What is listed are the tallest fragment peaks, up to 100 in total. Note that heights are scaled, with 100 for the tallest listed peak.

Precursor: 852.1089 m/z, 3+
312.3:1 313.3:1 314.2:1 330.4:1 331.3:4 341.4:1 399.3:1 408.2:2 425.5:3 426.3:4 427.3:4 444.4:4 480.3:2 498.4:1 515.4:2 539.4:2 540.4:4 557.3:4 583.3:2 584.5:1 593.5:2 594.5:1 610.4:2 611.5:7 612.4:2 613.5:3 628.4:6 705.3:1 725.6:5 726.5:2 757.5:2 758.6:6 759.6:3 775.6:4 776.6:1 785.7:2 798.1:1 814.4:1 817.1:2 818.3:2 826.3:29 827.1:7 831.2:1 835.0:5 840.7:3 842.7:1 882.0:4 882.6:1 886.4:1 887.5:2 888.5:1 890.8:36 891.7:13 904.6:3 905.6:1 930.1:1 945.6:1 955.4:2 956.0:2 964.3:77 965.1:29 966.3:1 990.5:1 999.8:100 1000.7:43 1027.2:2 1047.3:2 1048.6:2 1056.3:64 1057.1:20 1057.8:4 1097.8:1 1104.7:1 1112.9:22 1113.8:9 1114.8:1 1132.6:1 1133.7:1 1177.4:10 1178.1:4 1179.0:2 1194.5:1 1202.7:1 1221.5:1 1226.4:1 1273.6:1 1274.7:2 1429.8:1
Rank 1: NSELLAFEPESIRLDDGGLHTLK
How sure: 99%
Modified residues: none
Chemical formula: C112H180N30O38
Calculated mass: 2553.3075 Da
Precursor error: -1.0 ppm
Share of listed intensity explained: 66%
Cleavages seen: 10 of 22
Observed mass: 2553.305 Da
Order not fixed by the main ion series: N1-S2, P9-D15, L19-K23
Matched peaks:
331.3 → b3
426.3 → b4-18
427.3 → b4-17
444.4 → b4
539.4 → b5-18
540.4 → b5-17
557.3 → b5
593.5 → y5-18
611.5 → y5
612.4 → y5 isotope
628.4 → b6
725.6 → y7
726.5 → y7 isotope
758.6 → b7-17
759.6 → b7-17 isotope
775.6 → b7
776.6 → b7 isotope
826.3 → y15^2
840.7 → y8
887.5 → b8-17
888.5 → b8-17 isotope
890.8 → y16^2
904.6 → b8
905.6 → b8 isotope
964.3 → y17^2
999.8 → y18^2
1047.3 → y19-18^2
1056.3 → y19^2
1112.9 → y20^2
1177.4 → y21^2

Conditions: The study's record names Bathymodiolus thermophilus and Bathymodiolus azoricus. Proteins were subjected to digestion with trypsin. MS2 resolution: low (0.5 m/z tolerance).